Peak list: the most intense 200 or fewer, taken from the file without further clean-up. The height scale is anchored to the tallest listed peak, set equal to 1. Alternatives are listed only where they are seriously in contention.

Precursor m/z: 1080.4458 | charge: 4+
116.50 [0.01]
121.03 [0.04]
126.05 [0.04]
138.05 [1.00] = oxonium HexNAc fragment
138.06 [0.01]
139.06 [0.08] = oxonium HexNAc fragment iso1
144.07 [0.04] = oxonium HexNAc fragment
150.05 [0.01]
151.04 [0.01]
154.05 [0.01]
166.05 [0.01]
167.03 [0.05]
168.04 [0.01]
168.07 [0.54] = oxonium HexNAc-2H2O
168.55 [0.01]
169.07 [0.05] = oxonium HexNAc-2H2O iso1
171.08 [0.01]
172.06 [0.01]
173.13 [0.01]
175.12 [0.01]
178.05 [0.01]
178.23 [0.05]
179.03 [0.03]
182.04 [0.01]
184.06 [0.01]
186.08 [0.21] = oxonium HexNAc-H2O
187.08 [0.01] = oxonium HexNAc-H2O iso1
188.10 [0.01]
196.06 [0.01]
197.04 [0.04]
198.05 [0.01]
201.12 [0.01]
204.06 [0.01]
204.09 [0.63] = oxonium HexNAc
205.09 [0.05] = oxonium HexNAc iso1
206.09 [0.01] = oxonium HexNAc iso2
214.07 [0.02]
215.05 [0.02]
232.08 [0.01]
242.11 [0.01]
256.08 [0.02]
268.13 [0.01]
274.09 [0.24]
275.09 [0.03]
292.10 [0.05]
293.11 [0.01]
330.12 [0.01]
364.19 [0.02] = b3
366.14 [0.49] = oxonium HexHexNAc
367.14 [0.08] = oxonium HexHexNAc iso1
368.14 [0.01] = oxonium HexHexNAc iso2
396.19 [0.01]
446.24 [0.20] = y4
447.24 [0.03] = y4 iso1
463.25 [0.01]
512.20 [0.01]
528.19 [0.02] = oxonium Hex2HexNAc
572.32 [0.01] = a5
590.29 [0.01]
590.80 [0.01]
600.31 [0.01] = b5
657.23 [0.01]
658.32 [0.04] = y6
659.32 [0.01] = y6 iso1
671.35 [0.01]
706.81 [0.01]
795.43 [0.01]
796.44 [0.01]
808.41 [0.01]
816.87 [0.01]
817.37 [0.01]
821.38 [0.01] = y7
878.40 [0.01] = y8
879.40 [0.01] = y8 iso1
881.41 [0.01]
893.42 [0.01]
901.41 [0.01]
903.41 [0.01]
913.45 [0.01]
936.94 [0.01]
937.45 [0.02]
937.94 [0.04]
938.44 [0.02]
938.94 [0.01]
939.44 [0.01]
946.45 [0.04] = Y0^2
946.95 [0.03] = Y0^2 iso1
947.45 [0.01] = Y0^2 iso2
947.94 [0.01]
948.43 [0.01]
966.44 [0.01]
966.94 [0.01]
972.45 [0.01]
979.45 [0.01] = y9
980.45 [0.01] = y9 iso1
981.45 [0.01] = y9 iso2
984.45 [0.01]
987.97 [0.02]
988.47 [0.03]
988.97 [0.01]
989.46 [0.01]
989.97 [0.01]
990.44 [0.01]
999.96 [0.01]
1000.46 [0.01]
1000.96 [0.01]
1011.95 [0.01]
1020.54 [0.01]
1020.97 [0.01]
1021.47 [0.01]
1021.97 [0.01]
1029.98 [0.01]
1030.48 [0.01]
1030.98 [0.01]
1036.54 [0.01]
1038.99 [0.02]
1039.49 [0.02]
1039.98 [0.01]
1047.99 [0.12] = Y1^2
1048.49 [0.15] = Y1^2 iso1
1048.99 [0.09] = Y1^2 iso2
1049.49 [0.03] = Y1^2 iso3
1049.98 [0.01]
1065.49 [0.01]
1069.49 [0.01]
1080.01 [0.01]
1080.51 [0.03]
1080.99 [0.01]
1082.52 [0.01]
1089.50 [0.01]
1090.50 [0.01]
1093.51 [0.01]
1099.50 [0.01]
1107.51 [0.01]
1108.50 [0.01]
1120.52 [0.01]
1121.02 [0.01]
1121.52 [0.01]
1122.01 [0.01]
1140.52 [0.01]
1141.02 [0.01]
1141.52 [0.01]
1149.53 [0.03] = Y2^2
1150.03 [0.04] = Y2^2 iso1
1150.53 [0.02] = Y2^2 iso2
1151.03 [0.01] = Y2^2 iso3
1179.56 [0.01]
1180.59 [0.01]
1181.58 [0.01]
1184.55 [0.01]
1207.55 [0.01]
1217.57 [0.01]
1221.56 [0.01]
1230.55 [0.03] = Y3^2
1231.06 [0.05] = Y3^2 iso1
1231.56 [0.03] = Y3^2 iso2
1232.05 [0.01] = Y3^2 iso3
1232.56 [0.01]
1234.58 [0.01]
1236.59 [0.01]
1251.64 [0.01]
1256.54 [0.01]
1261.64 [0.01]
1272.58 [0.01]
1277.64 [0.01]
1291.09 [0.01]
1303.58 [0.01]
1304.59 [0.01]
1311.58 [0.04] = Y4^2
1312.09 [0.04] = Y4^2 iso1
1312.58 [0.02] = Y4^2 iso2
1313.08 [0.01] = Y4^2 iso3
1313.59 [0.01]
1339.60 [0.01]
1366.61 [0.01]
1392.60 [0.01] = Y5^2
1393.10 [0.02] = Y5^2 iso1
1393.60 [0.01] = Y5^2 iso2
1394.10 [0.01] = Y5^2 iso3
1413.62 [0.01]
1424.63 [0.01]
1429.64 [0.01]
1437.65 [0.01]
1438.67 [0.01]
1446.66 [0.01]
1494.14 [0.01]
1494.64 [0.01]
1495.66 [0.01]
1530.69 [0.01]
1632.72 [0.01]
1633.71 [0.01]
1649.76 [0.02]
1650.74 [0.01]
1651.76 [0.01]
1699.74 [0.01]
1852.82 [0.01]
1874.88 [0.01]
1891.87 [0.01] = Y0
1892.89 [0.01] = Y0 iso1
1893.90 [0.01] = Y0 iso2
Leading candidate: TVYVHANQTGYPDPSSR carrying about 2426 Da of N-glycan of unsettled composition, taking the precursor as the M+1 isotope peak - probable
Neutral mass: 4317.754 Da

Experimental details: Sample species: Homo sapiens. The sample was digested using trypsin. Run on Orbitrap Fusion Lumos, fragmented with HCD.